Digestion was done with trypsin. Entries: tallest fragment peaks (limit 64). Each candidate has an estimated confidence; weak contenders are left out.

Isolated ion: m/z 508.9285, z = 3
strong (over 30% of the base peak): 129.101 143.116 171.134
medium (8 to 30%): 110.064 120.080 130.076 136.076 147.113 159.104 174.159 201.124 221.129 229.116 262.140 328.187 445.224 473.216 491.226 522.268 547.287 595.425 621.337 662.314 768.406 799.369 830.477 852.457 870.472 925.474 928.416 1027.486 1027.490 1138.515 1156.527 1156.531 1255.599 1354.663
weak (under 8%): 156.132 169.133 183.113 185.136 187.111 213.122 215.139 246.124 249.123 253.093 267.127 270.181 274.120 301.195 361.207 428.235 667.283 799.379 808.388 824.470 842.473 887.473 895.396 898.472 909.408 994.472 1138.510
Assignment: GIVVEVEHDWVDK
Match confidence: 99%
Mods: none | Matched intensity: 42% | Bond coverage: 11 of 12 | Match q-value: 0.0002
Ion assignments:
- 129.101: y1-H2O
- 143.116: a2
- 147.113: y1
- 262.140: y2
- 270.181: b3
- 328.187: internal VVE
- 361.207: y3
- 547.287: y4
- 662.314: y5
- 799.369: y6
- 928.416: y7
- 1027.486: y8
- 1138.515: y9-H2O
- 1156.527: y9
- 1255.599: y10
- 1354.663: y11